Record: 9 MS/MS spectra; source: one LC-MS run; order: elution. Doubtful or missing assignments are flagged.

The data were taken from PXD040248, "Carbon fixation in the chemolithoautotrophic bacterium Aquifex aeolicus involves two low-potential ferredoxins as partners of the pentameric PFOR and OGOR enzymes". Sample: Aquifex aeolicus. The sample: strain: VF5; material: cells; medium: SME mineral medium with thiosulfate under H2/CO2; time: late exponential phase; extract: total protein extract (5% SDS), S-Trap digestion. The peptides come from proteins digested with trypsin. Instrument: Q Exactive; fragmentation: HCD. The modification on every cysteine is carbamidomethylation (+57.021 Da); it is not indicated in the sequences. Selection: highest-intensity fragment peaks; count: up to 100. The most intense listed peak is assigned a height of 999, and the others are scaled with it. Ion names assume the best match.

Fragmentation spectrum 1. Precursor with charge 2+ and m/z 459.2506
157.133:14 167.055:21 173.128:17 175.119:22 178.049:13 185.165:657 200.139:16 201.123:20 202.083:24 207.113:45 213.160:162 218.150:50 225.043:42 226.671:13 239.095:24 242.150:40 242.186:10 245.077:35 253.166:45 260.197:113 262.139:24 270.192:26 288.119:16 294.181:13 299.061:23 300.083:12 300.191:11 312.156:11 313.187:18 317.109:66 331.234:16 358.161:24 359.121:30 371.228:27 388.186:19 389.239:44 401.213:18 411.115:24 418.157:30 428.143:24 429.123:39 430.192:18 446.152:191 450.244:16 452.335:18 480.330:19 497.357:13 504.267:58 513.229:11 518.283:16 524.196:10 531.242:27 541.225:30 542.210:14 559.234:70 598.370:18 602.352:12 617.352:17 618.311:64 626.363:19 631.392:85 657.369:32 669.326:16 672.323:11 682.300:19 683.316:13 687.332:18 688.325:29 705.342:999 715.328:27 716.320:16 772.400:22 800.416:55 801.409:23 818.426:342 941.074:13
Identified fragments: 260.197 is y2, 389.239 is y3, 504.267 is y4, 618.311 is y5, 705.342 is y6, 818.426 is y7, 213.160 is b2, 300.191 is b3, 242.186 is y2-H2O, 371.228 is y3-H2O, 687.332 is y6-H2O, 800.416 is y7-H2O, 185.165 is a2, 450.244 is p-H2O^2, 173.128 is internal LS-CO, 201.123 is internal LS, 202.083 is internal SN, 245.077 is internal DE, 317.109 is internal SND, 358.161 is internal DEI, 359.121 is internal NDE, 430.192 is internal LSND, 446.152 is internal SNDE
Best match: VLSNDEIK (prob. 99%)
Mass error: +0.1 ppm
Matched intensity: 70%
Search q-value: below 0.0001
Taxon: Aquifex aeolicus

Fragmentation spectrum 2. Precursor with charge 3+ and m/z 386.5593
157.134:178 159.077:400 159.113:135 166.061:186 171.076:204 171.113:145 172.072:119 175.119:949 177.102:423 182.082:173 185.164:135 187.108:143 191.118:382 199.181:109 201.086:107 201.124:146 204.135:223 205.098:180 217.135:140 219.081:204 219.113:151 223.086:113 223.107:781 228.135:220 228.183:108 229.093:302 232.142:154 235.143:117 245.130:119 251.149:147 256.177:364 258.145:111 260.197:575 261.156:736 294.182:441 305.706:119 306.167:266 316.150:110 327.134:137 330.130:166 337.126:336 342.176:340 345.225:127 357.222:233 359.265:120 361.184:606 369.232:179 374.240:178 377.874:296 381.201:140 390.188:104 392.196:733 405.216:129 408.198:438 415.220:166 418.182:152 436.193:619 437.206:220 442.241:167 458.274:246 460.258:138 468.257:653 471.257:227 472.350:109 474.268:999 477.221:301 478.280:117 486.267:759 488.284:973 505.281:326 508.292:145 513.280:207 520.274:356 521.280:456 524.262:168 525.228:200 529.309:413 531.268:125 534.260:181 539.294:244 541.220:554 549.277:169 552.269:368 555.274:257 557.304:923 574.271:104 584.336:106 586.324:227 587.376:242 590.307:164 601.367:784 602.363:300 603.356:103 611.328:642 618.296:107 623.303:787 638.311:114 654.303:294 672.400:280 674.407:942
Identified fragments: 260.197 is y2, 374.240 is y3, 488.284 is y4, 601.367 is y5, 672.400 is y6, 256.177 is b2, 486.267 is b4, 557.304 is b5, 471.257 is y4-NH3, 584.336 is y5-NH3, 468.257 is b4-H2O, 539.294 is b5-H2O, 228.183 is a2, 357.222 is a3, 458.274 is a4, 529.309 is a5, 342.176 is internal LNN, 415.220 is internal ETAL
Best match: RVETALNNLK (prob. 99%)
Mass error: -0.3 ppm
Matched intensity: 25%
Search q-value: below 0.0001
Taxon: Aquifex aeolicus

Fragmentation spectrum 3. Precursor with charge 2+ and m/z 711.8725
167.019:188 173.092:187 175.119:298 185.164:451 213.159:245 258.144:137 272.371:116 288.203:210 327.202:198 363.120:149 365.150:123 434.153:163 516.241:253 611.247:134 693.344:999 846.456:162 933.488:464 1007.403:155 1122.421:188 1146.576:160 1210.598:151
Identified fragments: 175.119 is y1, 846.456 is y7, 933.488 is y8, 1210.598 is y10, 213.159 is b2, 327.202 is b3, 185.164 is a2, 365.150 is internal NYS
Best match: IVNYSM(ox)TNPIVR (prob. 90%)
Mass error: -2.3 ppm
Matched intensity: 41%
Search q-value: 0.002
Taxon: Aquifex aeolicus

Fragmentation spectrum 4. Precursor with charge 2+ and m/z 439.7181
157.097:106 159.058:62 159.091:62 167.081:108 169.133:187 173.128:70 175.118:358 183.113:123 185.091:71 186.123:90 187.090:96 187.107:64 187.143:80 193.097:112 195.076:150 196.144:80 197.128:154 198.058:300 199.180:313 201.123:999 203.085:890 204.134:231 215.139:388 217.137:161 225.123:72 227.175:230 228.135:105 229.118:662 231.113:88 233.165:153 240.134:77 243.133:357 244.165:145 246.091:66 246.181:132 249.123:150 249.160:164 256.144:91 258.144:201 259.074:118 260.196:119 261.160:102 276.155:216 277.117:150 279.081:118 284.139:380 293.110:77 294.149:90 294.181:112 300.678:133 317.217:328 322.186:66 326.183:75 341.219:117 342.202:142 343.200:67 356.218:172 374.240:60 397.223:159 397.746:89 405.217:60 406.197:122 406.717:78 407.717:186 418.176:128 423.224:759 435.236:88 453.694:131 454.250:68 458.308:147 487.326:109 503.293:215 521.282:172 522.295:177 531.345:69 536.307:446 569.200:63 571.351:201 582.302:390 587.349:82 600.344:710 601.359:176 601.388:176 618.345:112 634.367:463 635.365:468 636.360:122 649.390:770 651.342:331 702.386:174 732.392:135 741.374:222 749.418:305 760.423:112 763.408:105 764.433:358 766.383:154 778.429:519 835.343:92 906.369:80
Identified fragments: 204.134 is y2, 317.217 is y3, 503.293 is y4, 600.344 is y5, 300.678 is y5^2, 279.081 is b2, 186.123 is y2-H2O, 187.107 is y2-NH3, 407.717 is p-CH4SO^2, 159.091 is imm. W
Best match: MM(ox)PWLGK (prob. 45%); M(ox)MPWLGK (prob. 40%)
Positional isomers that this scan does not fully resolve.
Taxon: Aquifex aeolicus
Likely co-fragmented peptide: VELIFEK (2+, m/z 439.26): 229.118 is b2, 276.155 is y2, 342.202 is b3, 423.224 is y3, 536.307 is y4, 649.390 is y5, 778.429 is y6

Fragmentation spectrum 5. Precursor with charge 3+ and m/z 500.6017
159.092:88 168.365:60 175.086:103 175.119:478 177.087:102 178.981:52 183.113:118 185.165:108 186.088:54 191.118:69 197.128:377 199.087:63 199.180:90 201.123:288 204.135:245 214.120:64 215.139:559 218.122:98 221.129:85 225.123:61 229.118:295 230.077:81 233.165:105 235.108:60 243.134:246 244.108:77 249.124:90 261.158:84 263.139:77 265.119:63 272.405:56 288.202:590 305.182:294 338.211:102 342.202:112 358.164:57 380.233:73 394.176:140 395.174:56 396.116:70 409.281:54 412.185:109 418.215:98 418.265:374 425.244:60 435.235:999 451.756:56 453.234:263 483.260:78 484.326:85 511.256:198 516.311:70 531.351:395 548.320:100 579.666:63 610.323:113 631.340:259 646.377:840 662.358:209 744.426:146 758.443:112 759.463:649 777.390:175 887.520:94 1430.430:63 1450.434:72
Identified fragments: 175.119 is y1, 435.235 is y3, 218.122 is y3^2, 548.320 is y4, 662.358 is y5, 777.390 is y6, 249.124 is b2, 412.185 is b3, 511.256 is b4, 610.323 is b5, 394.176 is b3-H2O, 221.129 is a2, 483.260 is a4
Best match: FTYVVIDNLPYR (prob. 99%)
Mass error: +0.8 ppm
Matched intensity: 25%
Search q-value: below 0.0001
Taxon: Aquifex aeolicus
Likely co-fragmented peptide: ELLDILTGK (2+, m/z 501.30): 204.135 is y2, 243.134 is b2, 305.182 is y3, 418.265 is y4, 531.351 is y5, 646.377 is y6, 759.463 is y7

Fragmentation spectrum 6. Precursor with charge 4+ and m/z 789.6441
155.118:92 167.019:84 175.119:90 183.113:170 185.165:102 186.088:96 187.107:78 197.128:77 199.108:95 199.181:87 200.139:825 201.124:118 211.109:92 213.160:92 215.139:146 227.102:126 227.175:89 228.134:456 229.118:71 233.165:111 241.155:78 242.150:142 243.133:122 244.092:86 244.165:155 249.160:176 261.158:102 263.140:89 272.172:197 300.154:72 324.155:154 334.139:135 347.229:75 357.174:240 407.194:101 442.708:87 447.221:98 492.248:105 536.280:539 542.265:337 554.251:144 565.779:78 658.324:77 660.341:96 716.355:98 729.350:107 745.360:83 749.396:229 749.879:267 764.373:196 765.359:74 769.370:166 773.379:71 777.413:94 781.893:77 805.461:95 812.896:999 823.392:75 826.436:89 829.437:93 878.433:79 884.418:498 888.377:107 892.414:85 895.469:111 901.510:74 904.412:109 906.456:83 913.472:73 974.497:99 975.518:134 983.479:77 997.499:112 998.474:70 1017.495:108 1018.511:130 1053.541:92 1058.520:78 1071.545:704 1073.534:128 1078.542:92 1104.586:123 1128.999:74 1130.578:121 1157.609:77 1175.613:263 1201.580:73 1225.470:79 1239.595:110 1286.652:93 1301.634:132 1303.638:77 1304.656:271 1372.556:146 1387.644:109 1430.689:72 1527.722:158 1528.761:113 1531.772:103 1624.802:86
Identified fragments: 347.229 is y3, 974.497 is y8, 1071.545 is y9, 536.280 is y9^2, 1301.634 is y11, 1430.689 is y12, 1527.722 is y13, 764.373 is y13^2, 1624.802 is y14, 812.896 is y14^2, 542.265 is y14^3, 228.134 is b2, 357.174 is b3, 1531.772 is b13, 1053.541 is y9-H2O, 211.109 is b2-NH3, 1286.652 is b11-NH3, 200.139 is a2, 324.155 is internal EPP
Best match: NLEAIVYHLSYVEPPETEPPTHYESLK (prob. 90%)
Mass error: -0.8 ppm
Matched intensity: 37%
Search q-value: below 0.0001
Taxon: Aquifex aeolicus

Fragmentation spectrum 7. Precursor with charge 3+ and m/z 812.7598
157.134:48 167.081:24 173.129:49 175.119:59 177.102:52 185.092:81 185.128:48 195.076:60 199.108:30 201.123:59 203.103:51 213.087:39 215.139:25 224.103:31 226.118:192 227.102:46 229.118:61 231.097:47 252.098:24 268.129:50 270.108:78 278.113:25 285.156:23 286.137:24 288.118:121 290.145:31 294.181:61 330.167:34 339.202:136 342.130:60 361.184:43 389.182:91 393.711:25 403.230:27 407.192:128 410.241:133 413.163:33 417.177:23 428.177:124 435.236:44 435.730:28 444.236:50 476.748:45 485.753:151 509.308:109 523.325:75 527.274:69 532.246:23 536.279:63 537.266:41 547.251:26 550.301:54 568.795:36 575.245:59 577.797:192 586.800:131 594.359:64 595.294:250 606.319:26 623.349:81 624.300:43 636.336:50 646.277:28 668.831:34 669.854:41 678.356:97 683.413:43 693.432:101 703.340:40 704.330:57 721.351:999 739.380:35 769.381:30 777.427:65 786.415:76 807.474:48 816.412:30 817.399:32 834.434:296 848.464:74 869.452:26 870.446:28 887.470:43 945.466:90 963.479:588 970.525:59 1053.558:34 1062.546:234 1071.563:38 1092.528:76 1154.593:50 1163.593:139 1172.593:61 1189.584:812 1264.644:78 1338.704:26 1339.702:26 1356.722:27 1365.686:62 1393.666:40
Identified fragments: 294.181 is y2, 537.266 is y4, 624.300 is y5, 721.351 is y6, 361.184 is y6^2, 834.434 is y7, 963.479 is y8, 1062.546 is y9, 1163.593 is y10, 1264.644 is y11, 1365.686 is y12, 185.128 is b2, 410.241 is b4, 523.325 is b5, 594.359 is b6, 693.432 is b7, 807.474 is b8, 970.525 is b9, 703.340 is y6-H2O, 704.330 is y6-NH3, 817.399 is y7-NH3, 945.466 is y8-H2O, 1053.558 is b10-H2O, 1356.722 is b13-H2O, 157.134 is a2, 167.081 is internal PS-H2O, 173.129 is internal TV-CO, 185.092 is internal PS, 201.123 is internal TV, 203.103 is internal TT, 226.118 is internal PQ, 229.118 is internal VE, 278.113 is internal NY, 285.156 is internal AVN, 330.167 is internal TVE, 339.202 is internal PQI, 428.177 is internal PSNE, 509.308 is internal PQIAV, 575.245 is internal PSNEF, 623.349 is internal PQIAVN
Best match: LAPQIAVNYTTTTVELPSNEFK (prob. 99%)
Mass error: -0.3 ppm
Matched intensity: 52%
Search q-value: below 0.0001
Taxon: Aquifex aeolicus
Likely co-fragmented peptide: ETGFPEDAVQFIDR (2+, m/z 812.39): 175.119 is y1, 231.097 is b2, 288.118 is b3, 290.145 is y2, 403.230 is y3, 550.301 is y4, 678.356 is y5, 777.427 is y6, 848.464 is y7, 1092.528 is y9, 1189.584 is y10, 1393.666 is y12

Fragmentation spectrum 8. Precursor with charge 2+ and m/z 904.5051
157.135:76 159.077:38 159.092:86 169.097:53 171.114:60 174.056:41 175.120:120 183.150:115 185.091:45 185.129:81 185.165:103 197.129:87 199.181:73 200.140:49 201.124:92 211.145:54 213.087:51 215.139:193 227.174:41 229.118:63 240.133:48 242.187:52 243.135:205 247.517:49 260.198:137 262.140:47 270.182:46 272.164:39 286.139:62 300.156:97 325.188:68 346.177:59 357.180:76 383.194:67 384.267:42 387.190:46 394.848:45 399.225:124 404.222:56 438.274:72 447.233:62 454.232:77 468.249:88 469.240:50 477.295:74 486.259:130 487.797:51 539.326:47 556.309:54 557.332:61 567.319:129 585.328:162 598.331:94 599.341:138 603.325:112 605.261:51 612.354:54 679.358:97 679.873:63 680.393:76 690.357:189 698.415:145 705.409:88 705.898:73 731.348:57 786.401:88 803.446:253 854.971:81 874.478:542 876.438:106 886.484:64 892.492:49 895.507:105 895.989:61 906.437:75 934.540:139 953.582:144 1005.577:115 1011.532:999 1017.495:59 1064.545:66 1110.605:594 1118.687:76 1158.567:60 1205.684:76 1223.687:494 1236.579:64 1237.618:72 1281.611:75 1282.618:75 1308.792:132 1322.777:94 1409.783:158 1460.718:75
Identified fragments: 175.120 is y1, 447.233 is y5, 603.325 is y7, 690.357 is y8, 803.446 is y9, 874.478 is y10, 1011.532 is y11, 1110.605 is y12, 1223.687 is y13, 612.354 is y13^2, 1322.777 is y14, 1409.783 is y15, 705.409 is y15^2, 854.971 is y18^2, 270.182 is b3, 399.225 is b4, 486.259 is b5, 585.328 is b6, 698.415 is b7, 934.540 is b9, 1005.577 is b10, 1205.684 is b12, 468.249 is b5-H2O, 567.319 is b6-H2O, 680.393 is b7-H2O, 242.187 is a3, 557.332 is a6, 895.507 is p-H2O^2, 895.989 is p-NH3^2, 157.135 is internal AL-CO, 171.114 is internal GI, 185.129 is internal AL, 201.124 is internal LS, 215.139 is internal IE-CO, 243.135 is internal IE, 272.164 is internal ALS, 300.156 is internal GIE, 387.190 is internal GIES
Best match: VGIESVIVHALSGVSGAGR (prob. 99%)
Mass error: +0.2 ppm
Matched intensity: 61%
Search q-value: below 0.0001
Taxon: Aquifex aeolicus

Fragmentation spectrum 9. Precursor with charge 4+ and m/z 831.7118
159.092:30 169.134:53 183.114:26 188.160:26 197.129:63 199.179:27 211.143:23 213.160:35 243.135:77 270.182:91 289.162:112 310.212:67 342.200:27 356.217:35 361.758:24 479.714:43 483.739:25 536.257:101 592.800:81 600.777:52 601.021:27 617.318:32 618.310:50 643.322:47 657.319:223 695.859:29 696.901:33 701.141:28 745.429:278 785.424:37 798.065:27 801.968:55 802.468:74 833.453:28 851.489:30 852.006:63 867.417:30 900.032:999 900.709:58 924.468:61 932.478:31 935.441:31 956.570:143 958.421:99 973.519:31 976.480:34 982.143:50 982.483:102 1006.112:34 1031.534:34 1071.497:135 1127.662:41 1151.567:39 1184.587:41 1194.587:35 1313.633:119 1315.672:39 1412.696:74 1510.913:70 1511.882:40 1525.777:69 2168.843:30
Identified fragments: 289.162 is y3, 696.901 is y13^2, 745.429 is y14^2, 801.968 is y15^2, 900.032 is y17^2, 956.570 is y18^2, 1006.112 is y19^2, 958.421 is b8, 479.714 is b8^2, 1071.497 is b9, 536.257 is b9^2, 1184.587 is b10, 592.800 is b10^2, 1313.633 is b11, 657.319 is b11^2, 1412.696 is b12, 1525.777 is b13, 169.134 is internal PV-CO, 197.129 is internal PV, 211.143 is internal LP, 213.160 is internal VL, 243.135 is internal LE, 310.212 is internal VLP, 342.200 is internal LEV, 356.217 is internal ILE, 159.092 is imm. W, 802.468 is y15^2 13C
Best match: SGNRPEWMILEVLPVLPPELRPLVALDGGR (prob. 90%)
Mass error: -1.3 ppm
Matched intensity: 69%
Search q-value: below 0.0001
Taxon: Aquifex aeolicus